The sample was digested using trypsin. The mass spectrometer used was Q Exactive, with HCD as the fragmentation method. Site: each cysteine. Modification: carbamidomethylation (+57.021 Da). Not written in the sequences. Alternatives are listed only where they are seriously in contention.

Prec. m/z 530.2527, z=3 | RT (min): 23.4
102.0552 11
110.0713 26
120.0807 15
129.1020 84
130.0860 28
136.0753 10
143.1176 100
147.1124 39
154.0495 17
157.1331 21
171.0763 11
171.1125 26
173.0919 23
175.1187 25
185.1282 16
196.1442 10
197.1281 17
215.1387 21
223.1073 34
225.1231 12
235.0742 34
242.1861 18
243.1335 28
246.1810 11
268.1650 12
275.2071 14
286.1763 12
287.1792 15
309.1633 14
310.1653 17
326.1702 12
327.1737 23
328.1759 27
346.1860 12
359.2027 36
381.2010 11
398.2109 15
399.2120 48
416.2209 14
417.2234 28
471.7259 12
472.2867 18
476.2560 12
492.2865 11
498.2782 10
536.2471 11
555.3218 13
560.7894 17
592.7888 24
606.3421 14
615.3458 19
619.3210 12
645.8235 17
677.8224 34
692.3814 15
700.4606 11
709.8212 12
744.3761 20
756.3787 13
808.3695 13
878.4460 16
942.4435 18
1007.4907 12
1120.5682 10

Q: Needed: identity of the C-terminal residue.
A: Arginine, i.e. R.

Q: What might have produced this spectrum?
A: {"AVSM[Oxidation]LEADHM[Oxidation]LPSR": "99%"}

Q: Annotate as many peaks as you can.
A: 175.12 is y(1), 359.20 is y(3), 472.29 is y(4), 619.32 is y(5), 310.17 is y(5) 2+, 756.38 is y(6), 942.44 is y(8), 471.73 is y(8) 2+, 536.25 is y(9) 2+, 592.79 is y(10) 2+, 709.82 is y(12) 2+, 171.11 is b(2), 555.32 is y(5)-CH4SO, 692.38 is y(6)-CH4SO, 878.45 is y(8)-CH4SO, 1007.49 is y(9)-CH4SO, 1120.57 is y(10)-CH4SO, 560.79 is y(10)-CH4SO 2+, 677.82 is y(12)-CH4SO 2+, 143.12 is a(2), 102.06 is imm. E, 110.07 is imm. H

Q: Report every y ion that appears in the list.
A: y1, y3, y4, y5, y6, y8, y9, y10 and y12.

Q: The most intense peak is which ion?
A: The peak at m/z 143.1176 is the ion a(2), which here means the first 2 residues (AV), charge 1+, minus CO.